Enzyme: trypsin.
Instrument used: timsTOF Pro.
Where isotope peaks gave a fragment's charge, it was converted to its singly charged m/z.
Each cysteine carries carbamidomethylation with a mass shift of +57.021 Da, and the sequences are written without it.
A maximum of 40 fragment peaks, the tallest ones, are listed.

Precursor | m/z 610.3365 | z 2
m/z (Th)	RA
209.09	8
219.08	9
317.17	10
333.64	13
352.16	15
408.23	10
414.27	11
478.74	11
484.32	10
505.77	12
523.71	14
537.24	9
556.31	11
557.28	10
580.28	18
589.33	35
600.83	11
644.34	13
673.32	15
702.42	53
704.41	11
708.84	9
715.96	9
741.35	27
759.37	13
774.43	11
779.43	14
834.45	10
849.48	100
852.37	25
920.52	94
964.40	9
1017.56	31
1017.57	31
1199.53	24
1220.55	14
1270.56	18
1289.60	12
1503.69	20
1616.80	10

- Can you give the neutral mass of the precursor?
  That works out to 1218.658 Da: (m/z − 1.00728) × 2.

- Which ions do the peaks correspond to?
  589.33 y5, 644.34 internal-PAFLSQ, 702.42 y6, 849.48 y7, 920.52 y8, 1017.57 y9

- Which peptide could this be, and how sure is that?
  - TTPAFLSQNIK	confident, 99%

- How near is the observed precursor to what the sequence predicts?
  Compared with the calculated m/z (610.3377), the error amounts to -2.0 ppm.

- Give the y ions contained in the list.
  y5, y6, y7, y8 and y9.

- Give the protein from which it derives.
  Izumo sperm-egg fusion protein 4 (Izumo4, D3Z690), residues 195 to 205.